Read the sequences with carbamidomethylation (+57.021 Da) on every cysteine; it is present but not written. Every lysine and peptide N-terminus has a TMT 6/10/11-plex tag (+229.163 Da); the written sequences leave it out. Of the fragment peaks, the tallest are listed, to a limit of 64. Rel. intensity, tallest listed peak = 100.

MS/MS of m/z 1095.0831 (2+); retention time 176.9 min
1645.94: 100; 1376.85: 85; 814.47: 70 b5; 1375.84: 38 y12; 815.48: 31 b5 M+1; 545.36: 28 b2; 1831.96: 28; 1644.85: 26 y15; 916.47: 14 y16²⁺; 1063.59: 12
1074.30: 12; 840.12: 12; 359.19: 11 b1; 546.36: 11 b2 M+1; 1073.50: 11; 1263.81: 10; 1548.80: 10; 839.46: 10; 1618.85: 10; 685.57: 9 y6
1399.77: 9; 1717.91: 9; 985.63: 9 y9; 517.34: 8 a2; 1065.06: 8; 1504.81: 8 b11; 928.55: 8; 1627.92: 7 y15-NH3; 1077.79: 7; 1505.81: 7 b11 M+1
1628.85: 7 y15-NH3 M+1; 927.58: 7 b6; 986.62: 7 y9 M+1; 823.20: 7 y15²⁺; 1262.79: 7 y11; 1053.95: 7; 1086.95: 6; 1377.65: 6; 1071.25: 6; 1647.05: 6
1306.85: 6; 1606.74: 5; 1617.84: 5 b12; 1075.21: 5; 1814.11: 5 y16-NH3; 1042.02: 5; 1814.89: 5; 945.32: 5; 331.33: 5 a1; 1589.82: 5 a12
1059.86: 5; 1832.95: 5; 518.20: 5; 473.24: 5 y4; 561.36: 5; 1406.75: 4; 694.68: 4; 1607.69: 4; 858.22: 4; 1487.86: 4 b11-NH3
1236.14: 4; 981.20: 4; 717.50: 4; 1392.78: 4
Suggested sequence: EWPGDLYNNSVIVQAVR
Confidence: 0.99
Chemical formula: C96[13C]4H154N25[15N]O29 | Error: +1.7 ppm | Matched intensity: 43% | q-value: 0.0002 | Protein: Vacuolar protein sorting-associated protein 41 homolog (VPS41, P49754) | Protein positions: 482-498 | Taxon: Homo sapiens

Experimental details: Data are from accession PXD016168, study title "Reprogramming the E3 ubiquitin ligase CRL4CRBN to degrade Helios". Sample: Homo sapiens. Sample conditions: run type: fraction series; strain: Jurkat; material: cells; health: T-cell acute lymphoblastic leukemia cell line; time: 4 hours; tmt channels: vehicle (DMSO) x3, ALV1 1 µM, ALV2 1 µM; fraction: 15. Digestion enzyme: trypsin. Data were collected with CID fragmentation on Orbitrap Fusion Lumos. Low-resolution MS/MS; allow 0.5 m/z on fragment masses.